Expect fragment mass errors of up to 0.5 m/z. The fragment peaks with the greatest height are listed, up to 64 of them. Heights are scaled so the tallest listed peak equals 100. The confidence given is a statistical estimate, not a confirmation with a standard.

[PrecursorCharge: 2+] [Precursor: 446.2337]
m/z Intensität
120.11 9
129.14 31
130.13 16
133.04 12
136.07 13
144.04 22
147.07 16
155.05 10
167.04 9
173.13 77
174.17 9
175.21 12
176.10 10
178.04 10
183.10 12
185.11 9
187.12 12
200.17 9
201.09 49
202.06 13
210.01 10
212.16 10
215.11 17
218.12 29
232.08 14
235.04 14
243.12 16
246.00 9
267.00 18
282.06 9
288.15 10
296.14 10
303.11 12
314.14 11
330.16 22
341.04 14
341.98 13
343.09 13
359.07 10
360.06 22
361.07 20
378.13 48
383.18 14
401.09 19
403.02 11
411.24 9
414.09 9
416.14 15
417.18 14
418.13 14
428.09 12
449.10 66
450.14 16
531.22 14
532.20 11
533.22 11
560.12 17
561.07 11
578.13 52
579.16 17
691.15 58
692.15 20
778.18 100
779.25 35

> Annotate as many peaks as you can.
147.07 -> y1+ +K; 218.12 -> y2+ +A; 378.13 -> y3+ +C(cam); 449.10 -> y4+ +A; 578.13 -> y5+ +E; 691.15 -> y6+ +L; 778.18 -> y7+ +S; 201.09 -> b2+ +IS; 314.14 -> b3+ +L; 360.06 -> y3-H2O+; 183.10 -> b2-H2O+; 296.14 -> b3-H2O+; 173.13 -> a2+; 450.14 -> y4+ isotope; 579.16 -> y5+ isotope; 692.15 -> y6+ isotope; 779.25 -> y7+ isotope

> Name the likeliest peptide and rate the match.
ISLEAC(cam)AK
Chance of being right: 99%